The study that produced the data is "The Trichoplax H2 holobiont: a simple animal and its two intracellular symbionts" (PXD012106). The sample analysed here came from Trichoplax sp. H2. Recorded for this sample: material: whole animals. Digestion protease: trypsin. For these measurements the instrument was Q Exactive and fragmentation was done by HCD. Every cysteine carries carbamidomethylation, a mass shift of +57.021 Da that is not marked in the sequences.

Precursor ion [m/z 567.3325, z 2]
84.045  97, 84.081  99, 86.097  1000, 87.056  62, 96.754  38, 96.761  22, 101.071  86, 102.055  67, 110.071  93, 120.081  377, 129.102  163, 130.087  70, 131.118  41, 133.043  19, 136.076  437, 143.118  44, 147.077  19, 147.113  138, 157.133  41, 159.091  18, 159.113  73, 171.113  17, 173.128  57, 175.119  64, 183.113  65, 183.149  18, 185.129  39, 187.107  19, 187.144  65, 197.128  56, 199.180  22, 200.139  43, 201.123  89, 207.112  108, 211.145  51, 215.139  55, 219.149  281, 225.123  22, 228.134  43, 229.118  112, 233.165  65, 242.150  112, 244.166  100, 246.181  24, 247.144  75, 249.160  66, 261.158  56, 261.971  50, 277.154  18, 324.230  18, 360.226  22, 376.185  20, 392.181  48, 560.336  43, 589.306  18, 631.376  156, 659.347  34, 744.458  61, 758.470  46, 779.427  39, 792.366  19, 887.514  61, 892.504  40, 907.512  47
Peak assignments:
ion	m/z
y1 +K	147.113
y2 +V	246.181
y7	758.470
y8 +E	887.514
b2 +FV	247.144
b3 +E	376.185
y1-H2O	129.102
y1-NH3	130.087
a2	219.149
immonium E-H2O	84.045
immonium K-NH3	84.081
immonium L/I	86.097
immonium Q	101.071
immonium E	102.055
immonium F	120.081
Best match: FVELSQALVK
Match probability: 90%
PTMs: none
Monoisotopic mass: 1132.6492 Da
Error: +1.1 ppm
Intensity explained: 48%
Bond coverage: 4 of 9
Neutral mass: 1132.650 Da
Order not shown by the fragments: F1-V2, L4-L8
Probable second peptide in the scan: LDYIASLNVK, charge 2, m/z 568.32; its peaks: b2 229.118, y3 360.226, b3 392.181, y5 560.336, y6 631.376, y7 744.458